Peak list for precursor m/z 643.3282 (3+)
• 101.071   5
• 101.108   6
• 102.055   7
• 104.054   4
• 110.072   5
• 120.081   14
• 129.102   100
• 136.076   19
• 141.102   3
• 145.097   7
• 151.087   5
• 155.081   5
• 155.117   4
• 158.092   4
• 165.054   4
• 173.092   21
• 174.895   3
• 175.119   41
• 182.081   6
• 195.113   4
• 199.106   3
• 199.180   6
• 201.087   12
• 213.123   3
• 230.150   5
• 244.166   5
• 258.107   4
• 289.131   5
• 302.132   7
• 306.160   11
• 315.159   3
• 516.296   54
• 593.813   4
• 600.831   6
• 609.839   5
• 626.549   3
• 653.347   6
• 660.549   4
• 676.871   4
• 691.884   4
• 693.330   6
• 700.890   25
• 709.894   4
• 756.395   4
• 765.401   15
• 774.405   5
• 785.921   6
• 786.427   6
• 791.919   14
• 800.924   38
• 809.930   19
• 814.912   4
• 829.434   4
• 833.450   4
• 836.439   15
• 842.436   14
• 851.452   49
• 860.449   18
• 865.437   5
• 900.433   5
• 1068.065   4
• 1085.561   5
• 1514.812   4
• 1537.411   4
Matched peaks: a_1 (101.11) | immonium E (102.06) | immonium M (104.05) | y_1-NH3 (158.09) | y_1 (175.12) | b_2-NH3 (213.12) | b_2 (230.15) | y_2-NH3 (289.13) | internal-TAE (302.13) | y_2 (306.16) | y_4 (516.30) | y_11-H3PO4++ (600.83) | y_12++ (693.33) | y_13-H3PO4++ (700.89) | y_14-H3PO4++ (765.40) | y_15-H3PO4++ (800.92) | y_16-H3PO4++ (851.45) | y_16++ (900.43)
Best hit: KTAEISSTALRSS(ph)PIMR
Estimated confidence: very low, 30%
Lower-ranked matches: KTAEIS(ph)STALRSSPIMR [very low, 25%]; KTAEISS(ph)TALRSSPIMR [very low, 25%]; KTAEISST(ph)ALRSSPIMR [very low, 15%]
Protein's organism: Homo sapiens; Observed mass: 1926.963 Da

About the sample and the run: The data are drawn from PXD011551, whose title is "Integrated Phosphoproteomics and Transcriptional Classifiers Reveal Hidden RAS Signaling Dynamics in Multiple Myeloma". Derived from Homo sapiens. Sample conditions: health: multiple myeloma; strain: MM.1S; extract: phosphopeptide enrichment (Fe3+-IMAC). The proteins were cleaved with trypsin. Fragmentation: HCD; instrument: Q Exactive Plus.